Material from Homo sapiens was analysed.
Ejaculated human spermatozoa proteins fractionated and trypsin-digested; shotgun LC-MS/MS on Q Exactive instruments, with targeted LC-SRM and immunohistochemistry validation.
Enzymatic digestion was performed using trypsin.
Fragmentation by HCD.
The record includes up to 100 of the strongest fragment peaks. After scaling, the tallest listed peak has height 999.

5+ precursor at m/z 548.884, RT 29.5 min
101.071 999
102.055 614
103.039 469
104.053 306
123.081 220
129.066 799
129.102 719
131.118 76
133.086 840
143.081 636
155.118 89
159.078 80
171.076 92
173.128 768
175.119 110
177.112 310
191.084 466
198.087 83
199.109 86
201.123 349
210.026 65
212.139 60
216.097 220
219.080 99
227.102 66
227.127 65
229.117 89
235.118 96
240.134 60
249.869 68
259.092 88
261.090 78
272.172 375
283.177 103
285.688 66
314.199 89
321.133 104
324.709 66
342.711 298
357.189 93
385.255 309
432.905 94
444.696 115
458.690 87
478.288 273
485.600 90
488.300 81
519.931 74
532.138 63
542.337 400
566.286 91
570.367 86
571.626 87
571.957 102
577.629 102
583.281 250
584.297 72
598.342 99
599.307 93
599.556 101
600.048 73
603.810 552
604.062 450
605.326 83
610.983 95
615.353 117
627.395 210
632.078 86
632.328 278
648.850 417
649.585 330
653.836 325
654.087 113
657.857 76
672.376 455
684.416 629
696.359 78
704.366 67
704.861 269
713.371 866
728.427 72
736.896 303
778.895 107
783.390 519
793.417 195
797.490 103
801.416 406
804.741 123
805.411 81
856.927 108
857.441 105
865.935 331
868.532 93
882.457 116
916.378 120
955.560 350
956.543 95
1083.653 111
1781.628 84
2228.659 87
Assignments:
y(1) +R: 175.119
y(2) +P: 272.172
y(3) +L: 385.255
y(5) +GK: 570.367
y(5)++: 285.688
y(6) +G: 627.395
y(6)++: 314.199
y(7) +G: 684.416
y(7)++: 342.711
y(8) +L: 797.490
y(9) +A: 868.532
y(10) +S: 955.560
y(10)++: 478.288
y(11) +K: 1083.653
y(11)++: 542.337
y(13)++ +ME: 672.376
y(14)++ +E: 736.896
y(15)++ +E: 801.416
y(16)++ +E: 865.935
y(16)+++: 577.629
y(22)+++: 804.741
b(2) +GA: 129.066
b(3) +S: 216.097
y(12)-NH3++: 598.342
y(16)-H2O++: 856.927
b(3)-H2O: 198.087
a(2): 101.071
int ARE: 357.189
Imm-E: 102.055
Imm-M: 104.053
Candidate: GASLAREPEVEEEMEKSALGGGKLPR
Probability: 0.99
Chemical formula: C115H194N34O41S | Backbone bonds with an ion: 17 of 25 | From protein: Probable C-mannosyltransferase DPY19L2 (DPY19L2, Q6NUT2) | Position in protein: 24-49 | Order taken from the database: G1-A2, A5-V10, M14-E15, G22-K23